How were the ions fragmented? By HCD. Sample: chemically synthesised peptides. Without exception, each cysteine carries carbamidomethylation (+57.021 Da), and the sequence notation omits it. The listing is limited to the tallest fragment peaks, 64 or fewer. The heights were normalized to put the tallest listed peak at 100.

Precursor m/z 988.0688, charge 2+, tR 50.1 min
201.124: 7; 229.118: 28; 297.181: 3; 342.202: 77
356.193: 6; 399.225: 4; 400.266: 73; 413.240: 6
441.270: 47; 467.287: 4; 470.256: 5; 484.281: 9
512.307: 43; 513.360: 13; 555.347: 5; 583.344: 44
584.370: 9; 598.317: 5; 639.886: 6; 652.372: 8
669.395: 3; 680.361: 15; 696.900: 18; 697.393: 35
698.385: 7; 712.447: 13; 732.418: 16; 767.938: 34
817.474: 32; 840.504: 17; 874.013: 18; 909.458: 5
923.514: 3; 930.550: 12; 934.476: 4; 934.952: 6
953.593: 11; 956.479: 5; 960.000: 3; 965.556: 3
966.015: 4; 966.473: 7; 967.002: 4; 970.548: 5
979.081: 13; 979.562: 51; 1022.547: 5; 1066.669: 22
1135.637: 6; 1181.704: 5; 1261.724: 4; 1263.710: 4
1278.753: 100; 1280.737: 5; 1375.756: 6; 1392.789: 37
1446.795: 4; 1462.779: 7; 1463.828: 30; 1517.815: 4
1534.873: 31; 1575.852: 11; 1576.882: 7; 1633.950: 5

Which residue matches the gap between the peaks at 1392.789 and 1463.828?
The gap equals 71.039 and corresponds to alanine (A), which has a residue mass of 71.037.

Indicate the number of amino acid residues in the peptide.
Residues: 18.

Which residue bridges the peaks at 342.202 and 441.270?
It works out to 99.068, which fits valine (V) (residue mass 99.068).

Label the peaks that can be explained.
400.266 y3, 712.447 y6, 840.504 y7, 953.593 y8, 1066.669 y9, 1181.704 y10, 1278.753 y11, 639.886 y11²⁺, 1392.789 y12, 696.900 y12²⁺, 1463.828 y13, 732.418 y13²⁺, 1534.873 y14, 767.938 y14²⁺, 1633.950 y15, 817.474 y15²⁺, 874.013 y16²⁺, 930.550 y17²⁺, 229.118 b2, 342.202 b3, 441.270 b4, 512.307 b5, 583.344 b6, 697.393 b7, 909.458 b9, 1022.547 b10, 1135.637 b11, 1263.710 b12, 1462.779 b14, 1575.852 b15, 1261.724 y11-NH3, 1375.756 y12-NH3, 1446.795 y13-NH3, 680.361 b7-NH3, 201.124 a2, 555.347 a6, 669.395 a7, 979.562 precursor-NH3²⁺, 356.193 int(VAAN)

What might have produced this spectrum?
DLLVAANPDLLQQALPRK
Match probability: 0.99
Could also be: -

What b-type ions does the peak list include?
b2, b3, b4, b5, b6, b7, b9, b10, b11, b12, b14 and b15.

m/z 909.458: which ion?
The m/z 909.458 peak is b9, meaning the first 9 residues (DLLVAANPD), charge 1+.

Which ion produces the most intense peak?
The ion observed at m/z 1278.753 is y11. It represents the last 11 residues (PDLLQQALPRK), charge 1+.

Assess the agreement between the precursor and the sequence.
The m/z should be 988.0704 in theory, so the error is -1.6 ppm.